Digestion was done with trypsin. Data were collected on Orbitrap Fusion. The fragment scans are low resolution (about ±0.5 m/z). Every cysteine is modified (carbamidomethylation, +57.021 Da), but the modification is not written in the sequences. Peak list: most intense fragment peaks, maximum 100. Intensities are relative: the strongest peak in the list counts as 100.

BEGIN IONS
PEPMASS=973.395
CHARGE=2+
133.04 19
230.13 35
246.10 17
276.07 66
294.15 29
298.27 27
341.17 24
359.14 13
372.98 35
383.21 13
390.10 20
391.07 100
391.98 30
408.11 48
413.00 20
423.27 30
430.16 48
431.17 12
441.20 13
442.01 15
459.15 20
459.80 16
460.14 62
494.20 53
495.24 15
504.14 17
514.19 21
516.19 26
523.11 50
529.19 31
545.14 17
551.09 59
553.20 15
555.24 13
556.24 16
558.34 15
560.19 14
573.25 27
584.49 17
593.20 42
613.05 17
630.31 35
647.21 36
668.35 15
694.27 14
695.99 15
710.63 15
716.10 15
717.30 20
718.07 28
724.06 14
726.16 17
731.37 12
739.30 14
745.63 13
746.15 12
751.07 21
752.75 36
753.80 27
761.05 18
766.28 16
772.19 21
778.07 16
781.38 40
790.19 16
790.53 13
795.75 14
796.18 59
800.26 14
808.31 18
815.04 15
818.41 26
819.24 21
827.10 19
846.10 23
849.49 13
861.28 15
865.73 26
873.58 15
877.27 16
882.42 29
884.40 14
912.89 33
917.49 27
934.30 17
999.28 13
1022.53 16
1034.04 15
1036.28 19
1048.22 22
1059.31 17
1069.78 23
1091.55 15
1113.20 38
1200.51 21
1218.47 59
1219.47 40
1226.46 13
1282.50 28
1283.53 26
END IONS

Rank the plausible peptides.
CDDCIGDEVTSTVAEM[+15.9949]K
P(correct): 99%

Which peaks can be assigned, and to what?
133.04 (a1); 276.07 (b2); 294.15 (y2); 372.98 (b3-H2O); 391.07 (b3); 391.98 (b3 13C); 423.27 (y3); 494.20 (y4); 495.24 (y4 13C); 523.11 (a4); 551.09 (b4); 593.20 (y5); 694.27 (y6); 781.38 (y7); 808.31 (a7); 882.42 (y8); 1282.50 (y12); 1283.53 (y12 13C)

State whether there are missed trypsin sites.
None were missed.

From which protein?
Phosphoglycerate kinase (pgk, Q10Z46), residues 94 to 110.

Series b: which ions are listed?
b2, b3 and b4.

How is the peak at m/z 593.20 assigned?
The signal at m/z 593.20 is annotated y5: the last 5 residues (VAEMK), charge 1+.